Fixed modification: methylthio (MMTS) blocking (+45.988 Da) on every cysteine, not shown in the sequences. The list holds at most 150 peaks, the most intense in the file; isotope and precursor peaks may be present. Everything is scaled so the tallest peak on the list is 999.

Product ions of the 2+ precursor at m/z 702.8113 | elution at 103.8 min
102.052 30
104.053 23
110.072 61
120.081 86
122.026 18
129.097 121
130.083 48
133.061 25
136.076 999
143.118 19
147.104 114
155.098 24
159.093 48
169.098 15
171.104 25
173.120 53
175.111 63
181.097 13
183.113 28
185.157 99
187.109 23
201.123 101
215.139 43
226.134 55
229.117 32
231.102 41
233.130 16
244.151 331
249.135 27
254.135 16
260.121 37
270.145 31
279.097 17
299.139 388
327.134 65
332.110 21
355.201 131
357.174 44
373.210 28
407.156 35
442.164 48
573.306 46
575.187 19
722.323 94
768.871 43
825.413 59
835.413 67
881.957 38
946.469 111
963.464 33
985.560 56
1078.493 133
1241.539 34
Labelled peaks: y3 +EPK at 373.210, y6 +CSI at 722.323, y7 +L at 835.413, y8 +Q at 963.464, y9 +D at 1078.493, y10 +Y at 1241.539, b2 +YY at 327.134, b3 +D at 442.164, y3-H2O at 355.201, a2 at 299.139, int SI-H2O at 183.113, int SI at 201.123, int YD at 279.097, int YDQ at 407.156, Y immonium at 136.076
Possible identities:
1. YYDQLCSIEPK (confidence 99%)
Modified residues: only the fixed ones
Formula: C62H93N13O20S2
Monoisotopic mass: 1403.6101 Da
Precursor mass error: -1.5 ppm
Intensity explained: 53%
Cleavages seen: 6 of 10
Protein match: Programmed cell death 6-interacting protein (PDCD6IP, Q5ZJ70)
Location: 70-80
Species: Gallus gallus
Precursor neutral mass: 1403.608 Da
Residues whose order the peaks leave open: C6-I8, E9-K11

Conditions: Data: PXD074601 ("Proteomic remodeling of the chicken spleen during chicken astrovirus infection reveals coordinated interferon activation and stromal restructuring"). The biological source of the sample is Gallus gallus. Protease used: trypsin. Spectra were acquired on Q Exactive.